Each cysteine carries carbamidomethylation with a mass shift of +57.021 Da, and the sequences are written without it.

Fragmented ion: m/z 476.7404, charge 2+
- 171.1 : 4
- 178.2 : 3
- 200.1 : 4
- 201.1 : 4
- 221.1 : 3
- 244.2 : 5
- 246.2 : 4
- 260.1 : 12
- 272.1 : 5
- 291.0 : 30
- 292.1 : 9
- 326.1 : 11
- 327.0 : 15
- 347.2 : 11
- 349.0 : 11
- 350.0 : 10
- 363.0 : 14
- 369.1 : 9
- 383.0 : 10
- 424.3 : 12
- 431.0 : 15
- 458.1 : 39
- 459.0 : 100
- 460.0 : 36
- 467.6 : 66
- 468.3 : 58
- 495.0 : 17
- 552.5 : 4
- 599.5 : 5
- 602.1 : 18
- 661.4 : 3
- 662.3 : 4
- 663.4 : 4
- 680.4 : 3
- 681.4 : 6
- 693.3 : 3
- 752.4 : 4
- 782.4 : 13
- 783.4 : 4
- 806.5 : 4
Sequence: none found

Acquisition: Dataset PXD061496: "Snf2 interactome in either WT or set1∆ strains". The specimen is from Saccharomyces cerevisiae. Sample details: material: Snf2-GFP affinity purification; extract: GFP nanobody pull-down, in-gel trypsin digest. Digested with trypsin. MS/MS acquired on Orbitrap Fusion. The fragment scans are low resolution (about ±0.5 m/z).